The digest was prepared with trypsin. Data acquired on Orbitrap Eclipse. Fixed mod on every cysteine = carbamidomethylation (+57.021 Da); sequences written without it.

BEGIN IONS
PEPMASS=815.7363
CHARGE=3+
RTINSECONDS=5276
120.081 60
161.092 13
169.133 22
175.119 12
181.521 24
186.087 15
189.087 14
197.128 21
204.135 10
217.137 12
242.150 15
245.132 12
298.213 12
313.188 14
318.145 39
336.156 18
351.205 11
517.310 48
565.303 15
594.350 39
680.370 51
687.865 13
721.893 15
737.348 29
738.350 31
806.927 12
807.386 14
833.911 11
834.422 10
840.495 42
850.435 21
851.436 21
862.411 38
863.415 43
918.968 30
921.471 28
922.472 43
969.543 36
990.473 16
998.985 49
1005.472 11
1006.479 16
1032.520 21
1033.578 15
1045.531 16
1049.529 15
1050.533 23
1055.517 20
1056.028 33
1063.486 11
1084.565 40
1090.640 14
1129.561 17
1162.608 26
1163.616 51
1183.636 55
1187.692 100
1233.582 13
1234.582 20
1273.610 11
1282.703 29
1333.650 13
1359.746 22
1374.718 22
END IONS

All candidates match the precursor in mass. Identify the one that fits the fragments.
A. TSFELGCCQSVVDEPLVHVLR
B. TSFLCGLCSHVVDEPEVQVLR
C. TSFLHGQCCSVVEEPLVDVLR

It's B: TSFLCGLCSHVVDEPEVQVLR.

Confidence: almost certain
Explained peaks:
120.081: immonium F
161.092: a2
175.119: y1
189.087: b2
318.145: b3-H2O
336.156: b3
833.911: y14++
840.495: y7
918.968: y16++
969.543: y8
990.473: y17-NH3++
998.985: y17++
1055.517: y18++
1056.028: y18++ iso1
1084.565: y9
1183.636: y10
1282.703: y11